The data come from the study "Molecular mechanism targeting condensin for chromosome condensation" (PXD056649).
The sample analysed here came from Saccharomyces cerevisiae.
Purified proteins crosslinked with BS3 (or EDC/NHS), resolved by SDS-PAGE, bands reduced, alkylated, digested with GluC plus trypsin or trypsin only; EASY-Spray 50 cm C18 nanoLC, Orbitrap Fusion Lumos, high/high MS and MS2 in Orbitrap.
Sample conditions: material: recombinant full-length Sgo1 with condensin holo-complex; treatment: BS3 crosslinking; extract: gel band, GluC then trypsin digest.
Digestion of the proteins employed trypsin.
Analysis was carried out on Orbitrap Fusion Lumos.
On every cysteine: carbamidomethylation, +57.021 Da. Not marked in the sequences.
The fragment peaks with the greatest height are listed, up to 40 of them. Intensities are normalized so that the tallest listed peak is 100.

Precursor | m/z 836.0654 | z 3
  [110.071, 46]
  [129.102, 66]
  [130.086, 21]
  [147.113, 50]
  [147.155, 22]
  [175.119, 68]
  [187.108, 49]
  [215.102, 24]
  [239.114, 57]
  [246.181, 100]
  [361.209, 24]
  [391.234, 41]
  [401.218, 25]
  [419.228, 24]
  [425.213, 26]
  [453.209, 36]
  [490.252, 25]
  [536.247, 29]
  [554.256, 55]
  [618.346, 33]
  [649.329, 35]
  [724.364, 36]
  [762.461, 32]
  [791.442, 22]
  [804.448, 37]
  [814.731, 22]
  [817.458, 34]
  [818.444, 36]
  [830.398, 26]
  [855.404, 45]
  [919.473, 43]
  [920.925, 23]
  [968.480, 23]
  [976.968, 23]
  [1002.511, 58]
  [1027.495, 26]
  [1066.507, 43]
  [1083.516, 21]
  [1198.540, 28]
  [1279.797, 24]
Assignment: DVTHTLGMLDDNKM[Oxidation]DSVKEDVK [0.99]
Formula: C103H172N28O40S2; Precursor mass error: +0.7 ppm; Intensity explained: 74%; Bonds covered: 16 of 21; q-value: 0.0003; Precursor neutral mass: 2505.174 Da
Peaks accounted for: 246.181 = y2 | 129.102 = y1-H2O | 1002.511 = y9-CH4SO | 239.114 = internal-TH | 554.256 = b5 | 147.113 = y1 | 187.108 = a2 | 110.071 = immonium H | 855.404 = b8 | 919.473 = y8 | 1066.507 = y9 | 804.448 = y7 | 453.209 = b4 | 724.364 = b7 | 649.329 = b6-H2O | 618.346 = y5 | 536.247 = b5-H2O | 1198.540 = b11 | 1027.495 = y18++ | 425.213 = a4 | 490.252 = y4 | 215.102 = b2 | 361.209 = y3 | 968.480 = b9 | 976.968 = y17++ | 814.731 = p-CH4SO+++ | 130.086 = y1-NH3 | 1083.516 = b10